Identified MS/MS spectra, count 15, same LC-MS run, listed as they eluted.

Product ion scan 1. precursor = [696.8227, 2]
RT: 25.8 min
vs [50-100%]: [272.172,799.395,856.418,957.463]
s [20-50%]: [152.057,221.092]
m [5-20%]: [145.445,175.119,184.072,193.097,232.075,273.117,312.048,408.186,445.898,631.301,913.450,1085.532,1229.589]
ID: YGSGATGPATEEPR 0.99
Intensity explained: 80%
Peak identities: {"y(1)+": 175.119, "a(2)+": 193.097, "b(2)+": 221.092, "y(2)+": 272.172, "internal GSGA": 273.117, "y(5)+": 631.301, "y(7)+": 799.395, "y(8)+": 856.418, "y(9)+": 957.463, "y(11)+": 1085.532, "y(13)+": 1229.589}

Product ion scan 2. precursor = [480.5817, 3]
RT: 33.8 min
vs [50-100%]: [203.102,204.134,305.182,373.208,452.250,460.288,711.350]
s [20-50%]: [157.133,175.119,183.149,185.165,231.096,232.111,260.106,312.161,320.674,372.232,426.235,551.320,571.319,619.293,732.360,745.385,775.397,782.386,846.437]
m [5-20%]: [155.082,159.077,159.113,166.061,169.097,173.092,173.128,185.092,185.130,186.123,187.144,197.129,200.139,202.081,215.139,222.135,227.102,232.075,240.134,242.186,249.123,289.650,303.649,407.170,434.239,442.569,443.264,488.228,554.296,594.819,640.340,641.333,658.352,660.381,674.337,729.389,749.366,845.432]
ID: KLSNQSAC(cam)VFTGK 0.99
Intensity explained: 39%
Peak identities: {"y(2)-H2O+": 186.123, "y(2)+": 204.134, "b(4)++": 222.135, "b(2)+": 242.186, "y(3)+": 305.182, "b(6)-H2O++": 320.674, "b(4)-NH3+": 426.235, "y(4)-H2O+": 434.239, "b(4)+": 443.264, "y(4)+": 452.250, "y(5)+": 551.320, "b(5)-NH3+": 554.296, "b(5)+": 571.319, "b(6)-H2O+": 640.340, "b(6)+": 658.352, "y(6)+": 711.350, "b(7)+": 729.389, "y(7)+": 782.386}

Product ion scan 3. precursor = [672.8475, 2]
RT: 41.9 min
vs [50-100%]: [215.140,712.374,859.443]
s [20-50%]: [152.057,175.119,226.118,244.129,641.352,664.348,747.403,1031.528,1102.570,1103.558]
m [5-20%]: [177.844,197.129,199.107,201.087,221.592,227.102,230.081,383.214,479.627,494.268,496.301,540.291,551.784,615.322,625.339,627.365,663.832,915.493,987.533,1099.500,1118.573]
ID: EIDKFSELAHR 0.99
Intensity explained: 54%
Peak identities: {"y(1)+": 175.119, "a(2)+": 215.140, "internal DK": 244.129, "y(3)+": 383.214, "y(8)++": 494.268, "y(4)+": 496.301, "y(9)++": 551.784, "b(5)-H2O+": 615.322, "y(5)+": 625.339, "p-H2O++": 663.832, "y(6)+": 712.374, "y(7)+": 859.443, "y(8)+": 987.533, "y(9)+": 1102.570}

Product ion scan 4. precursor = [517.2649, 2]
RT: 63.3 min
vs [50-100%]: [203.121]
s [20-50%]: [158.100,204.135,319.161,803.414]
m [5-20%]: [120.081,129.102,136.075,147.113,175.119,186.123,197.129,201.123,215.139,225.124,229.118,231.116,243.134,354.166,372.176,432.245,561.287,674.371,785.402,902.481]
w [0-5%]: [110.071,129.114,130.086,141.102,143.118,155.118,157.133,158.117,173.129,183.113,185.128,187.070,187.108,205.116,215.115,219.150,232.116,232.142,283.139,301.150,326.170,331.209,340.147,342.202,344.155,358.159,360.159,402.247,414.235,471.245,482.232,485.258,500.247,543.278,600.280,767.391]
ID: MVELEIDGK 0.99
Intensity explained: 78%
Peak identities: {"y(1)-H2O+": 129.102, "y(1)-NH3+": 130.086, "y(1)+": 147.113, "y(2)-H2O+": 186.123, "y(2)-NH3+": 187.108, "internal VE-CO": 201.123, "a(2)+": 203.121, "y(2)+": 204.135, "internal EL-CO": 215.139, "internal EL-H2O": 225.124, "internal VE": 229.118, "b(2)+": 231.116, "internal EL": 243.134, "y(3)-H2O+": 301.150, "y(3)+": 319.161, "internal EID-H2O": 340.147, "internal VEL": 342.202, "internal ELE-H2O": 354.166, "internal EID": 358.159, "b(3)+": 360.159, "internal ELE": 372.176, "y(4)-H2O+": 414.235, "y(4)+": 432.245, "internal VELE": 471.245, "internal ELEI": 485.258, "y(5)-H2O+": 543.278, "y(5)+": 561.287, "y(6)+": 674.371, "y(7)-H2O+": 785.402, "y(7)+": 803.414, "y(8)+": 902.481}

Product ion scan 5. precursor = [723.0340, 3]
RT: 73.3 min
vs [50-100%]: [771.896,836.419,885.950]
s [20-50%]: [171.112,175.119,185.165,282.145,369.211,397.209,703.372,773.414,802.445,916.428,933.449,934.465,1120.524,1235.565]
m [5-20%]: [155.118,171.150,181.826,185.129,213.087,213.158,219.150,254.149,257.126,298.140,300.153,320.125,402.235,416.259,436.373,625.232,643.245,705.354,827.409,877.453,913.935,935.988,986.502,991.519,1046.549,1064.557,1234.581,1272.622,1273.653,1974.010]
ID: (pyro)-QSVVVENRPGAGGMVGTEVAAR 0.90
Intensity explained: 49%
Peak identities: {"internal VA": 171.112, "y(1)+": 175.119, "b(3)+": 298.140, "a(4)+": 369.211, "b(4)+": 397.209, "y(4)+": 416.259, "y(7)+": 703.372, "y(16)++": 771.896, "y(8)+": 802.445, "y(17)-H2O++": 827.409, "y(17)++": 836.419, "b(8)-H2O+": 877.453, "y(18)++": 885.950, "y(14)+": 1272.622}

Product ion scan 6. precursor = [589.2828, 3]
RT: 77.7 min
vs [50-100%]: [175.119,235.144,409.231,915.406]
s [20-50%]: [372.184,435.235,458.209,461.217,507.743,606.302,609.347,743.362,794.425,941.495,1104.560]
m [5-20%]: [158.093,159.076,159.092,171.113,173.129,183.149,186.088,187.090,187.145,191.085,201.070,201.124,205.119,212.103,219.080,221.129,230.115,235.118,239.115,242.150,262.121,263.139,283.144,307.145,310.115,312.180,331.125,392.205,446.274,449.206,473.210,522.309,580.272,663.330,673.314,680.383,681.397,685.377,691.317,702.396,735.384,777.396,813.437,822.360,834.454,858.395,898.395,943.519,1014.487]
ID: MSAGDSLYFNASIPHR 0.99
Intensity explained: 32%
Peak identities: {"y(1)-NH3+": 158.093, "y(1)+": 175.119, "a(2)+": 191.085, "b(2)-H2O+": 201.070, "y(3)++": 205.119, "b(2)+": 219.080, "a(3)+": 262.121, "y(2)+": 312.180, "internal SAGD": 331.125, "y(3)-NH3+": 392.205, "y(3)+": 409.231, "internal SIPH": 435.235, "y(4)+": 522.309, "y(5)+": 609.347, "y(6)+": 680.383, "y(7)-NH3+": 777.396, "y(7)+": 794.425, "y(8)+": 941.495, "y(9)+": 1104.560}

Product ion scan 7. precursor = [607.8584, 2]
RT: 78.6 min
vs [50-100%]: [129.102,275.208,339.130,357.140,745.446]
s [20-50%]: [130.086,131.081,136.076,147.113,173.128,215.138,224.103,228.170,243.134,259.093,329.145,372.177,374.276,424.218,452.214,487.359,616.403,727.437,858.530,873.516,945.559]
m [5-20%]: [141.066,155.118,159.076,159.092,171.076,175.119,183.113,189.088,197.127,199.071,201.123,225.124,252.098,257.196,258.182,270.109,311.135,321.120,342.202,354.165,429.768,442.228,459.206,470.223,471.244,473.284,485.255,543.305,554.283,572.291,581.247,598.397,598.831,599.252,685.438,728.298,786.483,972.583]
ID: ELVSTGQLVLR 0.90
Intensity explained: 13%
Peak identities: {"y(1)+": 175.119, "a(2)+": 215.138, "b(2)-H2O+": 225.124, "b(2)+": 243.134, "b(3)+": 342.202, "y(6)+": 685.438, "y(7)+": 786.483, "y(8)+": 873.516, "y(9)+": 972.583}

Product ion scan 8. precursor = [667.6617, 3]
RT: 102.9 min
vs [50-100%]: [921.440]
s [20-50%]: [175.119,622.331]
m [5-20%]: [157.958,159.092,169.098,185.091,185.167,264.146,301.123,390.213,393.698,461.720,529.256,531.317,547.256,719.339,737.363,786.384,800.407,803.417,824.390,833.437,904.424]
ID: M(ox)LGAGTVASYLPSDQFATR 0.90
Intensity explained: 61%
Peak identities: {"y(1)+": 175.119, "internal PS": 185.091, "b(6)+": 547.256, "y(5)+": 622.331, "y(6)-H2O+": 719.339, "y(6)+": 737.363, "b(9)-H2O+": 786.384, "y(7)+": 824.390, "y(8)-NH3+": 904.424, "y(8)+": 921.440}

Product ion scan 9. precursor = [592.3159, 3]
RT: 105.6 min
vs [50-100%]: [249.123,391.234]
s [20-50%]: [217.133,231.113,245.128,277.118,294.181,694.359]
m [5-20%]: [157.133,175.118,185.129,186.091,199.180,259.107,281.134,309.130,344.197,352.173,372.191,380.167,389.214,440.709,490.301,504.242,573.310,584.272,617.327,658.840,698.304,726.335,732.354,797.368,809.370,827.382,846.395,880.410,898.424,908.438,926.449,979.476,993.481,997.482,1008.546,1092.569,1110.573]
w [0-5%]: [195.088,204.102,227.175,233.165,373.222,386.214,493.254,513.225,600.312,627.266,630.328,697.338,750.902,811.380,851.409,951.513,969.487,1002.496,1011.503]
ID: ILAAIGYAGVNDLDVDR 0.90
Intensity explained: 10%
Peak identities: {"y(1)+": 175.118, "a(2)+": 199.180, "b(2)+": 227.175, "y(3)-NH3+": 372.191, "y(3)+": 389.214, "y(4)+": 504.242, "y(5)+": 617.327, "y(6)+": 732.354, "y(7)+": 846.395}

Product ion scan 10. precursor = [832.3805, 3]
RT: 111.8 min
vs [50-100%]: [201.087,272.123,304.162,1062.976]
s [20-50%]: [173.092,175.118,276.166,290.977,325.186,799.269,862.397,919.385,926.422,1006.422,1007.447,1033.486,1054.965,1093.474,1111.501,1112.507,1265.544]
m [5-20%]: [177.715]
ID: EAAVLC(cam)GRPWFDAC(cam)MQAIDER 0.90
Intensity explained: 61%
Peak identities: {"a(2)+": 173.092, "y(1)+": 175.118, "b(2)+": 201.087, "b(3)+": 272.123, "y(2)+": 304.162, "y(7)+": 862.397, "y(15)++": 926.422, "y(16)++": 1006.422, "y(17)++": 1062.976, "y(9)+": 1093.474, "y(18)++": 1112.507}

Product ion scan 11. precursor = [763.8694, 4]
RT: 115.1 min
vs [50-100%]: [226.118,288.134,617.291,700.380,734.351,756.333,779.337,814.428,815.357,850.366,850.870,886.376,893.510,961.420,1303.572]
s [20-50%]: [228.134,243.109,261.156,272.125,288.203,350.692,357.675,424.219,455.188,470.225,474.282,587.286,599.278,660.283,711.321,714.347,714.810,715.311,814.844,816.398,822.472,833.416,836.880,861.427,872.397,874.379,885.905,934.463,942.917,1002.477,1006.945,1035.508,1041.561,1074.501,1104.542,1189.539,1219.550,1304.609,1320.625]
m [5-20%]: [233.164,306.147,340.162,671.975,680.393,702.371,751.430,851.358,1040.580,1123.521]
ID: RGAMEDAPRDEAEEAAANQFAAAFATTLK 0.90
Intensity explained: 28%
Peak identities: {"internal EAA": 272.125, "b(6)+": 660.283, "y(6)+": 680.393, "b(13)++": 714.810, "b(13)++ iso1": 715.311, "y(7)+": 751.430, "b(14)++": 779.337, "b(15)++": 814.844, "y(8)+": 822.472, "b(16)++": 850.366, "b(16)++ iso1": 850.870, "b(17)++": 885.905, "y(9)+": 893.510, "b(18)++": 942.917, "b(19)++": 1006.945, "y(10)+": 1040.580, "y(21)-NH3++": 1104.542}

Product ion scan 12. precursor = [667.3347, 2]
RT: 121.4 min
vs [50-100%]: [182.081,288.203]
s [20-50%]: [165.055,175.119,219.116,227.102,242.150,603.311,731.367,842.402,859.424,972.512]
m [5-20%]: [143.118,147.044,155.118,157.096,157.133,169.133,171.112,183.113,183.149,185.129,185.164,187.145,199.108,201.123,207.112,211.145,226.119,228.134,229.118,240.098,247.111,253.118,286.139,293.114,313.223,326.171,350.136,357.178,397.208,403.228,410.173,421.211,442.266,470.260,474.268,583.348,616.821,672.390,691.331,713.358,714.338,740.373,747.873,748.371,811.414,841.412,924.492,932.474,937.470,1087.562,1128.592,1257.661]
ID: M(ox)VYLAGFDVFR 0.90
Intensity explained: 14%
Peak identities: {"y(1)+": 175.119, "b(2)-CH4SO+": 183.113, "a(2)+": 219.116, "b(2)+": 247.111, "y(7)-H2O++": 397.208, "b(3)+": 410.173, "y(6)+": 740.373, "y(7)+": 811.414, "y(8)+": 924.492, "y(9)+": 1087.562}

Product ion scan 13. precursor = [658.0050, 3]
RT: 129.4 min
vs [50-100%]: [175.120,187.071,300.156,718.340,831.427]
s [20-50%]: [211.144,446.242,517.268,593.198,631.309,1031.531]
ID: GELVSAIAAEAELSNAAAER 0.90
Intensity explained: 88%
Peak identities: {"y(1)+": 175.120, "b(2)+": 187.071, "b(3)+": 300.156, "y(4)+": 446.242, "y(5)+": 517.268, "y(6)+": 631.309, "y(7)+": 718.340, "y(8)+": 831.427, "y(10)+": 1031.531}

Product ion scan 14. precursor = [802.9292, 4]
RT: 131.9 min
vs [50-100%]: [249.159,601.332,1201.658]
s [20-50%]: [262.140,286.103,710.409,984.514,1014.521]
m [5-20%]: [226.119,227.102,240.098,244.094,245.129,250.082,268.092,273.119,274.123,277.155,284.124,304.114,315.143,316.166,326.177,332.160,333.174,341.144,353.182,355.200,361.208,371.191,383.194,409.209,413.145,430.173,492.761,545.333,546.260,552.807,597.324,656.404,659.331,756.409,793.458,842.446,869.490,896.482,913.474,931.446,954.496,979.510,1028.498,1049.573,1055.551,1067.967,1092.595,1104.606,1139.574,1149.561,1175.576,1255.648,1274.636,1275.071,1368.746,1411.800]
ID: YLGPEVPKEELLWQDPIPPVDHPLIDAK 0.90
Intensity explained: 48%
Peak identities: {"a(2)+": 249.159, "b(2)+": 277.155, "internal GPE": 284.124, "b(3)-H2O+": 316.166, "y(3)+": 333.174, "internal QDP": 341.144, "internal PKE": 355.200, "internal GPEV": 383.194, "internal PPVD": 409.209, "internal WQD": 430.173, "y(10)++": 552.807, "internal PKEEL": 597.324, "y(11)++": 601.332, "y(6)+": 656.404, "internal PKEELL": 710.409, "y(7)+": 793.458, "y(10)+": 1104.606, "y(11)+": 1201.658, "b(11)+": 1255.648, "b(12)+": 1368.746, "y(13)+": 1411.800}

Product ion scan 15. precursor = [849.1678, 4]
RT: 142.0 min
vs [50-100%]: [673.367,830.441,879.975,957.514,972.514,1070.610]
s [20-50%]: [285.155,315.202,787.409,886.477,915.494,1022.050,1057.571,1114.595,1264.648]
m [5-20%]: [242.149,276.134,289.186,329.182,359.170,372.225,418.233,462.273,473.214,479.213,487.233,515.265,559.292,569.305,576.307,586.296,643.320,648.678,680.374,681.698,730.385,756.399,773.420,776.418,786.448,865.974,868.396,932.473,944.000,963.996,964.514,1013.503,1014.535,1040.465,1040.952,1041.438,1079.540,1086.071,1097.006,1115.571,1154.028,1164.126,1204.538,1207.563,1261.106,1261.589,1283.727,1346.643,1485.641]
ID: VAGTGFAVAVLTNLTQDHLDYHGTMAEYEAAK 0.90
Intensity explained: 11%
Peak identities: {"y(3)+": 289.186, "b(4)+": 329.182, "y(4)+": 418.233, "b(6)-H2O+": 515.265, "b(7)-H2O+": 586.296, "b(9)-H2O+": 756.399, "y(15)++": 868.396, "y(18)++": 1040.465, "y(19)++": 1097.006, "y(20)++": 1154.028, "y(21)++": 1204.538, "y(11)+": 1207.563, "y(22)++": 1261.106, "y(13)+": 1485.641}

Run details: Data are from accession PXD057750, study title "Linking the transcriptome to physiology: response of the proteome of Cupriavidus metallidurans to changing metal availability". Sample species: Cupriavidus metallidurans CH34. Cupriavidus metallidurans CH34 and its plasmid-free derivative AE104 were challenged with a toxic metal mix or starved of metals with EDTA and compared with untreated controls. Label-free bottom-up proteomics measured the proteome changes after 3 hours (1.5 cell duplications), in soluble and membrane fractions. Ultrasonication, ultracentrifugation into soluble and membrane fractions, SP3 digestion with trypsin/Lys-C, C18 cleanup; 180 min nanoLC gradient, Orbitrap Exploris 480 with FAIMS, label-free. Sample details: medium: Tris-buffered mineral salt medium with sodium gluconate. Cleaved with trypsin. Spectra were recorded on Orbitrap Exploris 480 using HCD fragmentation.